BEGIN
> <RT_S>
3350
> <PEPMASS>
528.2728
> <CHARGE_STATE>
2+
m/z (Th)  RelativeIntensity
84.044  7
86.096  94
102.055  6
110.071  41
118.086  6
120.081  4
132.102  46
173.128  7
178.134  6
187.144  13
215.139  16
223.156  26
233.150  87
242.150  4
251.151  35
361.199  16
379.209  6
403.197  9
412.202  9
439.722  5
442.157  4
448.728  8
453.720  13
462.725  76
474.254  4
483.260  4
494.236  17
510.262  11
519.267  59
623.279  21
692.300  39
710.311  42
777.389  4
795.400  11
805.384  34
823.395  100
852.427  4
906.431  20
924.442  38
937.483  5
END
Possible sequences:
- HLQDESLTL [confident]
Modified residues: none
Elemental formula: C45H74N12O17
Mass error: +1.5 ppm
Share of listed intensity explained: 88%
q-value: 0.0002
Protein: Protein mono-ADP-ribosyltransferase PARP4 (PARP4, Q9UKK3)
Residues: 979-987
Residues the ladder does not order: H1-L2
Fragment ions: 132.102 y1, 233.150 y2, 251.151 b2, 379.209 b3, 494.236 b4, 623.279 b5, 710.311 b6, 823.395 b7, 412.202 b7++, 924.442 b8, 462.725 b8++, 215.139 y2-H2O, 361.199 b3-H2O, 692.300 b6-H2O, 403.197 b7-H2O++, 906.431 b8-H2O, 453.720 b8-H2O++, 223.156 a2, 795.400 a7, 519.267 precursor-H2O++, 242.150 LQ internal, 84.044 imm. E-H2O, 86.096 imm. L/I, 102.055 imm. E, 110.071 imm. H

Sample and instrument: The biological source of the sample is Homo sapiens. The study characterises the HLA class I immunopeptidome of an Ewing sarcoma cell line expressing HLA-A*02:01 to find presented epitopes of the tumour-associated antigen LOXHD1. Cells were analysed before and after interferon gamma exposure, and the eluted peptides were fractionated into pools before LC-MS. Recorded for this sample: run type: fraction series; strain: SK-N-MC expressing HLA-A*02:01; material: cells; health: Ewing sarcoma; treatment: interferon gamma; dose: 100 IU/mL; time: 24 h; extract: HLA class I peptides (bb7.2 immunoprecipitation); fraction: 9. These are peptides measured without any protease digest. Spectra from Orbitrap Fusion, fragmentation method HCD.